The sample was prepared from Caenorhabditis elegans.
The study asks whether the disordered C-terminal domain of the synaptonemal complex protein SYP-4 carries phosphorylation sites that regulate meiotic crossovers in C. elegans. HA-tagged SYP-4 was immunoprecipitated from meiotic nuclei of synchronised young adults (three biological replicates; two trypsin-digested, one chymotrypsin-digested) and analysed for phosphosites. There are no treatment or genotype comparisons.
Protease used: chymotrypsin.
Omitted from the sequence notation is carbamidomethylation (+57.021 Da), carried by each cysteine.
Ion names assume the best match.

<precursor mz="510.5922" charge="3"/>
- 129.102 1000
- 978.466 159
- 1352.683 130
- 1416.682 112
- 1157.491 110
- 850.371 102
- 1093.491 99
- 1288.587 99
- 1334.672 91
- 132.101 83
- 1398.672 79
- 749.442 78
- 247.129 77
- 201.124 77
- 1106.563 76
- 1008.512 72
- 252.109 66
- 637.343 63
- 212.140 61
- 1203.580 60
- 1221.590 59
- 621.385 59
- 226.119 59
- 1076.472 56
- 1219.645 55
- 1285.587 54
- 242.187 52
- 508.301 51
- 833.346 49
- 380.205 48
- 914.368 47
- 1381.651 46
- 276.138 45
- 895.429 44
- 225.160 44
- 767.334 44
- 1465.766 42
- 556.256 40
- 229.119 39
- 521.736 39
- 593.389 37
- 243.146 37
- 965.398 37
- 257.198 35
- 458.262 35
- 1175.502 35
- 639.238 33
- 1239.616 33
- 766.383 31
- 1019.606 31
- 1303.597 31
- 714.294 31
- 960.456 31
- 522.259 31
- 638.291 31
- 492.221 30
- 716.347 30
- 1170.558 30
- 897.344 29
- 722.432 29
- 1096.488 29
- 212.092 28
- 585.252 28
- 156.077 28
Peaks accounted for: 132.101 -> y1+, 225.160 -> b2-NH3+, 229.119 -> y2-H2O+, 242.187 -> b2+, 247.129 -> y2+, 458.262 -> y4-CH4SO+, 522.259 -> y4+, 593.389 -> a5+, 621.385 -> b5+, 716.347 -> y6-CH4SO+, 1008.512 -> b8+, 1096.488 -> y9-CH4SO+, 1219.645 -> b10-CH4SO+, 1288.587 -> y10+, 1334.672 -> b11-CH4SO+, 1352.683 -> y11-CH4SO+, 1381.651 -> b11-NH3+, 1398.672 -> b11+, 1416.682 -> y11+
Proposed sequence: LKKNHEEEM(ox)KDL (firm)
PTMs: oxidation on M9
Elemental formula: C64H108N18O23S
Theoretical neutral mass: 1528.7555 Da
Bond coverage: 6 of 11
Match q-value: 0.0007
Precursor neutral mass: 1528.755 Da